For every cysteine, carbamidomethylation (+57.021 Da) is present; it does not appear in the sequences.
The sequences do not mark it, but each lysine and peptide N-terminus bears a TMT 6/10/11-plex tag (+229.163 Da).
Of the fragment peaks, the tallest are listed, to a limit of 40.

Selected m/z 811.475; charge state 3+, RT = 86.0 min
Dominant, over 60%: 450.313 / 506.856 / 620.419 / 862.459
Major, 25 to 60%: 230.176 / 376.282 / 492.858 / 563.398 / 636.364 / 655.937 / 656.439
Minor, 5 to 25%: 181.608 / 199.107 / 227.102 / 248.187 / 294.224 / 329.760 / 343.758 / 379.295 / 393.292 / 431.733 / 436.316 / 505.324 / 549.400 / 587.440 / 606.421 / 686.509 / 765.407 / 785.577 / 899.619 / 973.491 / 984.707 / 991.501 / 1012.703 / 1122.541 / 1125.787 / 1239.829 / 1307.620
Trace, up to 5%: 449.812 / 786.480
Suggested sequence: KVVNIINAMEPEMEK (high)
Modified residues: only the fixed ones; Elemental formula: C99[13C]12H189N22[15N]3O30S2; Monoisotopic mass: 2431.3787 Da; Intensity explained: 81%; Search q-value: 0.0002; Organism: Escherichia coli; Observed mass: 2431.403 Da; Residues whose order the peaks leave open: none
Fragment ions:
450.313	b4^2
620.419	b7^2
862.459	y5
506.856	b5^2
656.439	b8^2 M+1
655.937	b8^2
563.398	b6^2
376.282	y1
636.364	y3
899.619	b4
505.324	y2
393.292	b3^2
765.407	y4
1012.703	b5
991.501	y6
1122.541	y7
587.440	b1
343.758	b2^2
431.733	y5^2
973.491	y6-H2O
1307.620	y9
785.577	b3
686.509	b2
984.707	a5
1239.829	b7
294.224	b1^2
1125.787	b6

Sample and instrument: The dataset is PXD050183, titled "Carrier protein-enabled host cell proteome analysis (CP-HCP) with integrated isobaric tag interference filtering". Source organism: Escherichia coli. Sample conditions: strain: DH5-alpha; material: cell lysate digest; medium: LB broth. Peptides were generated by digestion with trypsin. Data were collected with HCD fragmentation on Orbitrap Fusion.